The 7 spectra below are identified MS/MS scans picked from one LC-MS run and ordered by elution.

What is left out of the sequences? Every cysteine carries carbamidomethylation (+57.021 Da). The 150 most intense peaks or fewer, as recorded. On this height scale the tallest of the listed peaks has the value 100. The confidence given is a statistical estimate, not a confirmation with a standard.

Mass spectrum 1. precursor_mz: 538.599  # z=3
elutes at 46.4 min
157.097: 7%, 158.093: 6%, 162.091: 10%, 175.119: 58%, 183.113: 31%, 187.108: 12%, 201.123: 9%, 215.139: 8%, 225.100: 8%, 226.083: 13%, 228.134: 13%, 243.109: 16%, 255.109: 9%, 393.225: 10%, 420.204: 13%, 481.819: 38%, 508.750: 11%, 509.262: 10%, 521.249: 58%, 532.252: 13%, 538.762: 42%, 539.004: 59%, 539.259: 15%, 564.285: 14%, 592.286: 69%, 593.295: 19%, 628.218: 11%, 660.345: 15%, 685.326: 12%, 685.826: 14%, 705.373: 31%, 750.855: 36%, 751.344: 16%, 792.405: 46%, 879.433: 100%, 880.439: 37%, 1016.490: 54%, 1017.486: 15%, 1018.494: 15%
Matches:
* INQNQHSSLATMNR, confident
Peak labels: y1-NH3 at 158.093, y1 at 175.119, internal-SL-H2O at 183.113, internal-SL at 201.123, internal-HS at 225.100, b2 at 228.134, internal-NQ at 243.109, y3 at 420.204, y9^2 at 508.750, y4 at 521.249, y5 at 592.286, y5 M+1 at 593.295, y6 at 705.373, y13^2 at 750.855, y7 at 792.405, y8 at 879.433, y8 M+1 at 880.439, y9 at 1016.490, y9 M+1 at 1017.486, y9 M+2 at 1018.494

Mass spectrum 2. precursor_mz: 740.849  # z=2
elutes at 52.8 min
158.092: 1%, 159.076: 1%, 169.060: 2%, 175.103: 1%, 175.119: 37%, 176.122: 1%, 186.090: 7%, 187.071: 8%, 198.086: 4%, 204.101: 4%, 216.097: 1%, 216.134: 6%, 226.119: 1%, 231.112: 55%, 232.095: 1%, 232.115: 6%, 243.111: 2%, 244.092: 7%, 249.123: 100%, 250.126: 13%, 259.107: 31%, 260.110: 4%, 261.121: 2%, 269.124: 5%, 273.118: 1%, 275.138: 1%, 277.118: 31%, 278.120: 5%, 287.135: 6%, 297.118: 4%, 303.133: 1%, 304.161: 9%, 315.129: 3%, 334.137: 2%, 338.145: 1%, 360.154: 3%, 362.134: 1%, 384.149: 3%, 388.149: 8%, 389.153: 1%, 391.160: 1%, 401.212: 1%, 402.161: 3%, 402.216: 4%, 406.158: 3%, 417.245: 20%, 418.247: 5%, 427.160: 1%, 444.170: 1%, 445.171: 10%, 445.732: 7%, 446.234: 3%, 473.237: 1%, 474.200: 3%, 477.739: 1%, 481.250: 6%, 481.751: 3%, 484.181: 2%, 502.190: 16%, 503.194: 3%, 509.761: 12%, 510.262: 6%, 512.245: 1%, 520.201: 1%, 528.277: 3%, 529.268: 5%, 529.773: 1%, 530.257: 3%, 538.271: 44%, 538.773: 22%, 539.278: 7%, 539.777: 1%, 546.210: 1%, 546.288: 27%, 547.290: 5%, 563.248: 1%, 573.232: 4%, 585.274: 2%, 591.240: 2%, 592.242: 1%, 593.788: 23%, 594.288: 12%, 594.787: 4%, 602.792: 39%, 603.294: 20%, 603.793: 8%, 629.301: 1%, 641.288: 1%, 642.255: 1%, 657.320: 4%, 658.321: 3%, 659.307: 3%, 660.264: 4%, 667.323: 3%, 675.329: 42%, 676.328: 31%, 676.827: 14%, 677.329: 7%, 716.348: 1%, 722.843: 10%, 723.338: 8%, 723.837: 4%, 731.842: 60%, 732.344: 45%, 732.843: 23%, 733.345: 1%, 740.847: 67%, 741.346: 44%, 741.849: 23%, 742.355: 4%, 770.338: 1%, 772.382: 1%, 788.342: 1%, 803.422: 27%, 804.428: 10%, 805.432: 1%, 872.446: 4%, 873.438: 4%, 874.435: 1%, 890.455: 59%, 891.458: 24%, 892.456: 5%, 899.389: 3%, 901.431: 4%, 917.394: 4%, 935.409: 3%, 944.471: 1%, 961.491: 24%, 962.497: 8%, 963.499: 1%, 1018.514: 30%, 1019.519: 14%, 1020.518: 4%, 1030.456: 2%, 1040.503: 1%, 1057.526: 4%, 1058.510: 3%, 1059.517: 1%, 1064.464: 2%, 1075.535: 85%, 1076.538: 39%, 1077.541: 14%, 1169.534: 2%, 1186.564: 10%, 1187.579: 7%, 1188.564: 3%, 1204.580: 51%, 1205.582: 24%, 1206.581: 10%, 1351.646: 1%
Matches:
* EFEGGASKEEIER, confident
Peak labels: y1-NH3 at 158.092, internal-AS at 159.076, internal-EG-H2O at 169.060, y1 at 175.119, y1 M+1 at 176.122, internal-EG at 187.071, internal-GAS-H2O at 198.086, internal-GAS at 216.097, internal-SK at 216.134, internal-EGG at 244.092, a2 at 249.123, a2 M+1 at 250.126, b2-H2O at 259.107, b2-H2O M+1 at 260.110, internal-GGAS at 273.118, b2 at 277.118, b2 M+1 at 278.120, y2-NH3 at 287.135, y2 at 304.161, internal-EGGA at 315.129, internal-FEG at 334.137, b3-H2O at 388.149, b3-H2O M+1 at 389.153, internal-FEGG at 391.160, y6^2 at 402.216, b3 at 406.158, y3 at 417.245, y3 M+1 at 418.247, b4-H2O at 445.171, y7^2 at 445.732, y7^2 M+1 at 446.234, y8^2 at 481.250, y8^2 M+1 at 481.751, b5-H2O at 502.190, b5-H2O M+1 at 503.194, y9^2 at 509.761, y9^2 M+1 at 510.262, b5 at 520.201, y4-H2O at 528.277, y10^2 at 538.271, y10^2 M+1 at 538.773, y10^2 M+2 at 539.278, y10^2 M+3 at 539.777, y4 at 546.288, y4 M+1 at 547.290, a6 at 563.248, b6-H2O at 573.232, b6 at 591.240, b6 M+1 at 592.242, y11-H2O^2 at 593.788, y11-H2O^2 M+1 at 594.288, y11-H2O^2 M+2 at 594.787, y11^2 at 602.792, y11^2 M+1 at 603.294, y11^2 M+2 at 603.793, y5-H2O at 657.320, b7-H2O at 660.264, y12-H2O^2 at 667.323, y5 at 675.329, y5 M+1 at 676.328, y5 M+2 at 677.329, prec-H2O^2 at 731.842, prec-H2O^2 M+1 at 732.344, prec-H2O^2 M+2 at 732.843, prec-H2O^2 M+3 at 733.345, prec^2 at 740.847, prec^2 M+1 at 741.346, prec^2 M+2 at 741.849, prec^2 M+3 at 742.355, y6 at 803.422, y6 M+1 at 804.428, y6 M+2 at 805.432, y7-H2O at 872.446, y7 at 890.455, y7 M+1 at 891.458, y7 M+2 at 892.456, b9-H2O at 917.394, b9 at 935.409, y8-NH3 at 944.471, y8 at 961.491, y8 M+1 at 962.497, y8 M+2 at 963.499, y9 at 1018.514, y9 M+1 at 1019.519, y9 M+2 at 1020.518, y10-H2O at 1057.526, y10-NH3 at 1058.510, y10-NH3 M+1 at 1059.517, y10 at 1075.535, y10 M+1 at 1076.538, y10 M+2 at 1077.541, y11-H2O at 1186.564, y11 at 1204.580, y11 M+1 at 1205.582, y11 M+2 at 1206.581, y12 at 1351.646

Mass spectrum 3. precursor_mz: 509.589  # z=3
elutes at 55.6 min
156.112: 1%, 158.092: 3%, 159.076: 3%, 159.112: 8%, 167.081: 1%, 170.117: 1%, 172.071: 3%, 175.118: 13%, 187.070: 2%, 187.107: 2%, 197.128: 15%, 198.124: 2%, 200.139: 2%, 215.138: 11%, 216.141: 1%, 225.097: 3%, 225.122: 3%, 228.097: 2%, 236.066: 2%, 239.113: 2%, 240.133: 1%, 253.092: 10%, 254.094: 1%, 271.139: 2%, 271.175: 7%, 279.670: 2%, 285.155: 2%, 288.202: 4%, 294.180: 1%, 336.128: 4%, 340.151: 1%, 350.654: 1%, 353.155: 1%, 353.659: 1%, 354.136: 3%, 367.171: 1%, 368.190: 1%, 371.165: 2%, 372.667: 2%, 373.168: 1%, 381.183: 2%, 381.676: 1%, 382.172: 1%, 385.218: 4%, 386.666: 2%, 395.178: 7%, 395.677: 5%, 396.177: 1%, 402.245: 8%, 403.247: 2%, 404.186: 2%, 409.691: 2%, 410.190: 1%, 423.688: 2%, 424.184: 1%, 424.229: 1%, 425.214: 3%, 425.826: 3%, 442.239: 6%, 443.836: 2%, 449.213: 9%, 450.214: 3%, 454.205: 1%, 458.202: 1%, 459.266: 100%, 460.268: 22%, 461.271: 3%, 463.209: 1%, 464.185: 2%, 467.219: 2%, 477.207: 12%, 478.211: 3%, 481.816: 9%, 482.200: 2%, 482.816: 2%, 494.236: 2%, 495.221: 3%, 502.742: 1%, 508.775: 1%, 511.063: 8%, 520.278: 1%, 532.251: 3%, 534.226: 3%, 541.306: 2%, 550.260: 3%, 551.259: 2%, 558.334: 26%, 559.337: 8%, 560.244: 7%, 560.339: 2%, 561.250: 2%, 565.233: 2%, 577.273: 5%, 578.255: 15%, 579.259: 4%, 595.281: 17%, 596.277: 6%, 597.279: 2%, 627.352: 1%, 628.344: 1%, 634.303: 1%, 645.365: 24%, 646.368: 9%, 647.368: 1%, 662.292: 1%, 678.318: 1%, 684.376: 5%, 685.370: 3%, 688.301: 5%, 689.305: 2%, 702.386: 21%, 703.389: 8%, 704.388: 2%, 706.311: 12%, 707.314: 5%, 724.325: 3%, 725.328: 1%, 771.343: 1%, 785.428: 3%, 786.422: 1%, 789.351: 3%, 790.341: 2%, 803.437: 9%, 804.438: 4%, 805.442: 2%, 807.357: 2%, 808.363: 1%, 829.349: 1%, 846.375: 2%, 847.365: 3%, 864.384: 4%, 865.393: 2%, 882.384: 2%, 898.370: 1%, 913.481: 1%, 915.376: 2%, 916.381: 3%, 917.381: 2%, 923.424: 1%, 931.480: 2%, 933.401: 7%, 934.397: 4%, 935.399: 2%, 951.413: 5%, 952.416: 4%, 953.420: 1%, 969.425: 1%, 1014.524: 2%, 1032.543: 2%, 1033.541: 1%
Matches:
* EIDHTQTGSVGNLR, confident
Peak labels: y1-NH3 at 158.092, internal-TG at 159.076, internal-SV-CO at 159.112, internal-GN at 172.071, y1 at 175.118, internal-SV at 187.107, a2 at 215.138, a2 M+1 at 216.141, internal-DH-CO at 225.097, b2-H2O at 225.122, internal-HT at 239.113, internal-DH at 253.092, internal-DH M+1 at 254.094, internal-VGN at 271.139, y2-NH3 at 271.175, y5^2 at 279.670, internal-GNL at 285.155, y2 at 288.202, b3-H2O at 340.151, internal-HTQ at 367.171, y3-NH3 at 385.218, y3 at 402.245, y3 M+1 at 403.247, b7-H2O^2 at 404.186, y4-NH3 at 442.239, y4 at 459.266, y4 M+1 at 460.268, y4 M+2 at 461.271, a4 at 467.219, b4-H2O at 477.207, b4-H2O M+1 at 478.211, internal-DHTQ at 482.200, b4 at 495.221, y5-NH3 at 541.306, y5 at 558.334, y5 M+1 at 559.337, y5 M+2 at 560.339, b5-H2O at 578.255, b5-H2O M+1 at 579.259, y6-H2O at 627.352, y6-NH3 at 628.344, y12-NH3^2 at 634.303, y6 at 645.365, y6 M+1 at 646.368, y6 M+2 at 647.368, y7-H2O at 684.376, y7 at 702.386, y7 M+1 at 703.389, y7 M+2 at 704.388, b6-H2O at 706.311, b6-H2O M+1 at 707.314, b6 at 724.325, b6 M+1 at 725.328, y8-H2O at 785.428, y8 at 803.437, y8 M+1 at 804.438, y8 M+2 at 805.442, b7-H2O at 807.357, b7-H2O M+1 at 808.363, b8-H2O at 864.384, b8-H2O M+1 at 865.393, b8 at 882.384, y9-H2O at 913.481, b9-H2O at 951.413, b9-H2O M+1 at 952.416, b9-H2O M+2 at 953.420, b9 at 969.425, y10-H2O at 1014.524, y10 at 1032.543, y10 M+1 at 1033.541

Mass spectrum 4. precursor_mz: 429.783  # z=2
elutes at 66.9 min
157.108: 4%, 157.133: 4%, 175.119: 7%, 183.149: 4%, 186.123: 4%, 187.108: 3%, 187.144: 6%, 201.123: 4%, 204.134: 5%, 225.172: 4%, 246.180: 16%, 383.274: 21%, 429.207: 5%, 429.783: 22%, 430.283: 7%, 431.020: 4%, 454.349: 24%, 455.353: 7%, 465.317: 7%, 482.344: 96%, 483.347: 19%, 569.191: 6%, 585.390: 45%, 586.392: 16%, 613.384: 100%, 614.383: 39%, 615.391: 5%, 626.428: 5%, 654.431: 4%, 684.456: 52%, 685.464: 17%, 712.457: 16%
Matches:
* RILVMVK, probable
Peak labels: y2 at 246.180, b3 at 383.274, prec^2 at 429.783, prec^2 M+1 at 430.283, a4 at 454.349, a4 M+1 at 455.353, b4-NH3 at 465.317, b4 at 482.344, b4 M+1 at 483.347, a5 at 585.390, a5 M+1 at 586.392, b5 at 613.384, b5 M+1 at 614.383, b5 M+2 at 615.391, a6 at 684.456, a6 M+1 at 685.464, b6 at 712.457

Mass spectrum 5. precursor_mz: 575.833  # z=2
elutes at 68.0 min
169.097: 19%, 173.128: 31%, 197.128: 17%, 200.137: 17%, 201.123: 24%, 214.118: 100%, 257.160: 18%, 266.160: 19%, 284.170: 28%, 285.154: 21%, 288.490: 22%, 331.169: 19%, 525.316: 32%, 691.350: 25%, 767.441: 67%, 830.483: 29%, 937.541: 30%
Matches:
* AAAAVLELQHK, confident
Peak labels: b3 at 214.118, a4 at 257.160, y2-H2O at 266.160, y2 at 284.170, b4 at 285.154, y4 at 525.316, y6 at 767.441, y8 at 937.541

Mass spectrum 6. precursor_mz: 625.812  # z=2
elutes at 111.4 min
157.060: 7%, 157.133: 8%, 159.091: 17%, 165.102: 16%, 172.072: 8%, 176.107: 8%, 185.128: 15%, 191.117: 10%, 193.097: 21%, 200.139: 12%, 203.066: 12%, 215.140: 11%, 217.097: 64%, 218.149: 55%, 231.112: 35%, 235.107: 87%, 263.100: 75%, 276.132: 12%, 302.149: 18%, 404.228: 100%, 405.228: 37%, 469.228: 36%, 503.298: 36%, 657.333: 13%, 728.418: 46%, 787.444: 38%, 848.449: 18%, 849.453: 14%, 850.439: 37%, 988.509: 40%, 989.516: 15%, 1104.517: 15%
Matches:
* FDSNGNLVWAK, confident
Peak labels: imm. W at 159.091, internal-NG at 172.072, y2-H2O at 200.139, internal-DS at 203.066, y2 at 218.149, a2 at 235.107, b2 at 263.100, y3 at 404.228, y3 M+1 at 405.228, y4 at 503.298, y7 at 787.444, y9 at 988.509, y9 M+1 at 989.516, b10 at 1104.517

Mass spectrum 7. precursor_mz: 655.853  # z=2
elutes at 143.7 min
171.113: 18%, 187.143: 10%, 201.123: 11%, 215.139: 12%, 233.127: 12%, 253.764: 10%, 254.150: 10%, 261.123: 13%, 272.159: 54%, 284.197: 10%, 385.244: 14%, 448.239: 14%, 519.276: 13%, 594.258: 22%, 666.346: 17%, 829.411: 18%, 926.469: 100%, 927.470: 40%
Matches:
* LGITPYFADSVK, confident
Peak labels: b2 at 171.113, internal-IT-CO at 187.143, internal-IT at 215.139, internal-PY-CO at 233.127, internal-GIT-H2O at 254.150, internal-PY at 261.123, internal-GIT at 272.159, b3 at 284.197, b4 at 385.244, y4 at 448.239, y5 at 519.276, internal-PYFAD at 594.258, y6 at 666.346, y7 at 829.411, y8 at 926.469, y8 M+1 at 927.470

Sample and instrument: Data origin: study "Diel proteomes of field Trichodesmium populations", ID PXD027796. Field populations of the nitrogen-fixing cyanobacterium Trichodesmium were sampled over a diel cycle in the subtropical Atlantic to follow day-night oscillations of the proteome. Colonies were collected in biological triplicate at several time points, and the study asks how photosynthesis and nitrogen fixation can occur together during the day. Protein digestion was performed with trypsin. Source instrument: Q Exactive HF.